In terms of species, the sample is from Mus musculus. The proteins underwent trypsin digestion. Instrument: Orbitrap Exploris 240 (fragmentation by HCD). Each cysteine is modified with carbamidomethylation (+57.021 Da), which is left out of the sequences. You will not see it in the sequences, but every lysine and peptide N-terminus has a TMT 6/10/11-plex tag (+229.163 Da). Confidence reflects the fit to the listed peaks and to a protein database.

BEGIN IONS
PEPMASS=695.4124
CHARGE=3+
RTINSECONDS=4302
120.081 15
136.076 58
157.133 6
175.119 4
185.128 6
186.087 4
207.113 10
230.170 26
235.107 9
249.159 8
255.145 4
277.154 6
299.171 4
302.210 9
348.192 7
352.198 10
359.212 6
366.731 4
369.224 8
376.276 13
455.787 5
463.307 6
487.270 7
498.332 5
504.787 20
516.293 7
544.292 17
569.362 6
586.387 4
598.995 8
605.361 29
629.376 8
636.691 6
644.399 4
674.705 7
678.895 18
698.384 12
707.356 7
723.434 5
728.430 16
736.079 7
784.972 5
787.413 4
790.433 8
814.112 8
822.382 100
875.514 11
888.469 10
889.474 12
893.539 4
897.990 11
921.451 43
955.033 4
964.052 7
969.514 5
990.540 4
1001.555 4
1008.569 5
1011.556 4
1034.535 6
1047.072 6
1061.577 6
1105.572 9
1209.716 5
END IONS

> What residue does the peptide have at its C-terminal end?
R, that is, arginine.

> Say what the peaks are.
* 605.361 = b10++
* 230.170 = whole tag
* 678.895 = b11++
* 728.430 = b12++
* 120.081 = imm. F
* 875.514 = y7
* 352.198 = y3-NH3
* 369.224 = y3
* 629.376 = y5
* 516.293 = y4
* 1061.577 = y9
* 569.362 = b3-NH3
* 723.434 = b5-NH3
* 784.972 = b13++
* 455.787 = b7++
* 1209.716 = b10
* 990.540 = y8
* 175.119 = y1
* 893.539 = b7-NH3
* 255.145 = y2-NH3
* 586.387 = b3

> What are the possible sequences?
SLRPGVAIADFVIFPPR
Est. probability: 99%
Likely interfering peptide: EQGYDVIAYLANIGQKEDFEEARK/5 at m/z 695.58, with y1 376.276, b2 487.270, b3 544.292, b4 707.356, b5 822.382, b6 921.451, y6 1008.569, b7 1034.535, b8 1105.572